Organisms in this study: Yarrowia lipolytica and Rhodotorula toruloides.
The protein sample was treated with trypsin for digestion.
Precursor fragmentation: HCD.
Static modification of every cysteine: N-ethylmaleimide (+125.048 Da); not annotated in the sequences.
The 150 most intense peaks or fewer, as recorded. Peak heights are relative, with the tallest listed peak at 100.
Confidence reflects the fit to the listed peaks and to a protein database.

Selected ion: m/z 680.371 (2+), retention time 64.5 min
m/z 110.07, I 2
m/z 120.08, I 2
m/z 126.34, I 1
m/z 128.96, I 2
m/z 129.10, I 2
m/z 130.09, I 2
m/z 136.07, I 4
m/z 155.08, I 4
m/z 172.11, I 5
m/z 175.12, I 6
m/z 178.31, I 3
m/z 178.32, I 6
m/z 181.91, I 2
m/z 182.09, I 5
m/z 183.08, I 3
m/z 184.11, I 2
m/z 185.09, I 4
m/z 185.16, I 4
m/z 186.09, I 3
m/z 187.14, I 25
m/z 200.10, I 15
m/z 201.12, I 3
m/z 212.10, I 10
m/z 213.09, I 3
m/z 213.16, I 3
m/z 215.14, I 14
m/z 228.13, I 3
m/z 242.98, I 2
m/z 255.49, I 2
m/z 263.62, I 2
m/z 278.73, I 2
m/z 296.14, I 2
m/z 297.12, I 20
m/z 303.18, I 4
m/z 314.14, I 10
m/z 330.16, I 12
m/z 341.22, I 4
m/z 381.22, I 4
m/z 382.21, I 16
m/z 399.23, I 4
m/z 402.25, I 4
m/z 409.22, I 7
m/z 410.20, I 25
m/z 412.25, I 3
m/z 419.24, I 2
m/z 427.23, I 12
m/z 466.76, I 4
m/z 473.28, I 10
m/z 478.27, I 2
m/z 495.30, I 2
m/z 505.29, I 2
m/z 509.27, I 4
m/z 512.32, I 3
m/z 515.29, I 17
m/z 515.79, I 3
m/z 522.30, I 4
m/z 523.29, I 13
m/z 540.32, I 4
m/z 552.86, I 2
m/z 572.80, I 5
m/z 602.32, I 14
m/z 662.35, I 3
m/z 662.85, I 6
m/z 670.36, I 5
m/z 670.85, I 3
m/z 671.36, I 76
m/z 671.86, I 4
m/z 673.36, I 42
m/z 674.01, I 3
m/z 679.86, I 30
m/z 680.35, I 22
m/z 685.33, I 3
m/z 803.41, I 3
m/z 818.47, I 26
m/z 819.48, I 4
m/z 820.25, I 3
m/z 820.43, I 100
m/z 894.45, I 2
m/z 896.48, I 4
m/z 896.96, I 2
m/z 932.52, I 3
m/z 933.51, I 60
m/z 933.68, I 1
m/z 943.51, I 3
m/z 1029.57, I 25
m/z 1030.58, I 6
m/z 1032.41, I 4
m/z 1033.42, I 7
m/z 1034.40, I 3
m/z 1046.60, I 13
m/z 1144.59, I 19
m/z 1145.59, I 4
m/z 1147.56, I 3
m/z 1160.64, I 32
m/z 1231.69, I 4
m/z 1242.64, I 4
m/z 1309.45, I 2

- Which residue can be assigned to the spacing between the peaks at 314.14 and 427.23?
  Gap of 113.09 observed, consistent with residue mass 113.08 for leucine or isoleucine (L/I).

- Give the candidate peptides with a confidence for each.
  QANLLFAEAVQR [0.99]

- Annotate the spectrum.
  m/z 120.08: immonium F
m/z 172.11: a2
m/z 175.12: y1
m/z 182.09: b2-H2O
m/z 183.08: b2-NH3
m/z 186.09: int. AN
m/z 200.10: b2
m/z 228.13: int. NL
m/z 296.14: b3-H2O
m/z 297.12: b3-NH3
m/z 303.18: y2
m/z 314.14: b3
m/z 341.22: int. NLL
m/z 399.23: a4
m/z 402.25: y3
m/z 409.22: b4-H2O
m/z 410.20: b4-NH3
m/z 412.25: int. ANLL
m/z 427.23: b4
m/z 473.28: y4
m/z 512.32: a5
m/z 515.29: y9-NH3++
m/z 515.79: y9-NH3++ iso1
m/z 522.30: b5-H2O
m/z 523.29: b5-NH3
m/z 540.32: b5
m/z 602.32: y5
m/z 670.36: b6-NH3
m/z 671.36: p-H2O++
m/z 671.86: p-H2O++ iso1
m/z 673.36: y6
m/z 803.41: y7-NH3
m/z 820.43: y7
m/z 933.51: y8
m/z 1029.57: y9-NH3
m/z 1030.58: y9-NH3 iso1
m/z 1046.60: y9
m/z 1160.64: y10
m/z 1231.69: y11

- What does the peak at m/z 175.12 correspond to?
  The signal at m/z 175.12 is annotated y1: the last residue (R), charge 1+.

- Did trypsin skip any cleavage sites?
  Count: 0.